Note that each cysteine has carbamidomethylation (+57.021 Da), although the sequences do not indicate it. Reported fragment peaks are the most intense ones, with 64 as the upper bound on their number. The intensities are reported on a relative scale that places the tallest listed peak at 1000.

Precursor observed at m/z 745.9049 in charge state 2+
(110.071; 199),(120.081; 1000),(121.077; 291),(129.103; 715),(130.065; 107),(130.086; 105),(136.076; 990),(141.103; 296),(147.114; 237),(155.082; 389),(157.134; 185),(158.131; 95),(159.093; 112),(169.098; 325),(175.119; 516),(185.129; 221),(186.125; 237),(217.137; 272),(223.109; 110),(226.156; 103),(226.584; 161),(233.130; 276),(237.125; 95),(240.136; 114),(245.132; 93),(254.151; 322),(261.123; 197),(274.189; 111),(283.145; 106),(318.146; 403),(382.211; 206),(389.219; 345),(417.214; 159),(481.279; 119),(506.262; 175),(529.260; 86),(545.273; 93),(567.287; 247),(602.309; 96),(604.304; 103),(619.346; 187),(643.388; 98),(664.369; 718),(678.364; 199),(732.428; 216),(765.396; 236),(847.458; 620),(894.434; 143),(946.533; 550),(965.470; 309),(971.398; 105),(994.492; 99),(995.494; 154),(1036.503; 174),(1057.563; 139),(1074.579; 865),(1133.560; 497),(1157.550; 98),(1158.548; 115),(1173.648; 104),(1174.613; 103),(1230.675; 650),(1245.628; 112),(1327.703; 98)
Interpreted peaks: 175.119: y1 +R | 506.262: y4 +TTE | 619.346: y5 +L | 732.428: y6 +I | 847.458: y7 +D | 946.533: y8 +V | 1074.579: y9 +Q | 1173.648: y10 +V | 1230.675: y11 +G | 1327.703: y12 +P | 664.369: y12(2+) | 261.123: b2 +YP | 318.146: b3 +G | 417.214: b4 +V | 545.273: b5 +Q | 602.309: y5-NH3 | 1057.563: y9-NH3 | 233.130: a2 | 389.219: a4 | 155.082: PG internal | 254.151: PGV internal | 382.211: PGVQ internal | 481.279: PGVQV internal | 136.076: immonium Y
Possible sequences:
1. YPGVQVDILTTER (confident)
PTMs: none
Molecular formula: C66H107N17O22
Monoisotopic mass: 1489.7777 Da
Mass error: +11.8 ppm
Backbone bonds with an ion: 10 of 12
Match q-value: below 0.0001

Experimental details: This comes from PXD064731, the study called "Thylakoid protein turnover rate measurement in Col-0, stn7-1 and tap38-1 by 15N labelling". Taxonomy: Arabidopsis thaliana. Conditions of this sample: strain: Col-0; genotype: wild type; treatment: 15N metabolic labelling. Peptides were produced with trypsin as the protease. Instrument = Orbitrap Exploris 240; fragmentation = HCD.